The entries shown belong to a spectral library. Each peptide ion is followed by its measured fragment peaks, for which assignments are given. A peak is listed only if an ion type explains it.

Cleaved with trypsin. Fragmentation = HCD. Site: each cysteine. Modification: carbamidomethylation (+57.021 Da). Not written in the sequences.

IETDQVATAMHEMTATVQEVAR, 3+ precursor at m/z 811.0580
[171.113, 11%] = internal VA,
[175.119, 11%] = y1,
[215.139, 64%] = a2,
[228.134, 21%] = internal QV,
[243.134, 65%] = b2,
[244.092, 9%] = internal DQ,
[246.156, 11%] = y2,
[344.181, 9%] = b3,
[345.140, 18%] = internal TDQ,
[474.267, 8%] = y4,
[602.325, 23%] = y5,
[686.337, 31%] = b6,
[701.393, 10%] = y6,
[787.375, 11%] = y14^2+,
[802.441, 27%] = y7,
[837.900, 24%] = y15^2+,
[864.414, 11%] = y16-H2O^2+,
[873.417, 67%] = y16^2+,
[873.478, 24%] = y8,
[922.952, 35%] = y17^2+,
[923.453, 43%] = y17^2+ M+1,
[974.524, 40%] = y9,
[978.470, 24%] = y18-NH3^2+,
[986.981, 20%] = y18^2+,
[1044.494, 25%] = y19^2+,
[1086.013, 11%] = y20-H2O^2+,
[1086.511, 21%] = y20-NH3^2+,
[1095.017, 100%] = y20^2+,
[1105.566, 50%] = y10,
[1150.535, 9%] = y21-H2O^2+,
[1151.034, 17%] = y21-NH3^2+,
[1159.538, 26%] = y21^2+,
[1234.607, 44%] = y11,
[1371.664, 41%] = y12,
[1502.704, 22%] = y13,
[1573.738, 10%] = y14,
[1674.788, 11%] = y15,
[1745.823, 8%] = y16
Confidence: 99%